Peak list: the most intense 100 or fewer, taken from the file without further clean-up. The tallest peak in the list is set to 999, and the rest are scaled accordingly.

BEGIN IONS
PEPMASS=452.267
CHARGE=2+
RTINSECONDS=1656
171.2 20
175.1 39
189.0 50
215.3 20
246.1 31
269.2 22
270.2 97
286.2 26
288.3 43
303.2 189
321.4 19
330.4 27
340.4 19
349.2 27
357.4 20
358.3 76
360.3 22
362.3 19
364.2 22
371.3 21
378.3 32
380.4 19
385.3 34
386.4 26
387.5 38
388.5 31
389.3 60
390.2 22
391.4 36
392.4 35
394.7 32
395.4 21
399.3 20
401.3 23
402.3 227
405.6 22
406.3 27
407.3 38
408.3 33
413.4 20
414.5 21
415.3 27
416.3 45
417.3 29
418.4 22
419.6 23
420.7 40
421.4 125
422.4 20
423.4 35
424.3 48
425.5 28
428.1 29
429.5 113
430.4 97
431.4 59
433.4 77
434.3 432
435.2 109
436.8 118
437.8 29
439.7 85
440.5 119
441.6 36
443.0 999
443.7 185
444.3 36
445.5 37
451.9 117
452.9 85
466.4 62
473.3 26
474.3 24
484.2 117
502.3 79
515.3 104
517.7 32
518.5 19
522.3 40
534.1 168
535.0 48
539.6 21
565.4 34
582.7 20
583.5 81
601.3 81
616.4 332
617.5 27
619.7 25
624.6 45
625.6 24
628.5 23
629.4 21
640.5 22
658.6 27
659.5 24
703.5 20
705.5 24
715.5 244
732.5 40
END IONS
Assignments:
175.1,y1 +R
246.1,y2 +A
303.2,y3 +G
402.3,y4 +V
515.3,y5 +L
616.4,y6 +T
715.5,y7 +V
189.0,b2 +TS
288.3,b3 +V
389.3,b4 +T
502.3,b5 +L
601.3,b6 +V
286.2,y3-NH3
270.2,b3-H2O
484.2,b5-H2O
583.5,b6-H2O
443.0,precursor-H2O++
390.2,b4 13C
617.5,y6 13C
Suggested sequence: TSVTLVGAR
Match probability: 99%
PTMs: none | Molecular formula: C38H70N12O13 | Intensity explained: 43% | Observed mass: 902.519 Da

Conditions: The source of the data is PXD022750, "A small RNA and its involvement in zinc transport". Derived from Haloferax volcanii. Sample details: strain: H66; genotype: wild type; material: cells; extract: cytosolic fraction; medium: Hv-Ca medium with uracil; time: exponential phase (OD650 0.6-0.74). Enzyme used for proteolysis: trypsin. Tandem mass spectra were obtained on LTQ Orbitrap Velos by means of CID fragmentation. MS2 resolution: low (0.5 m/z tolerance).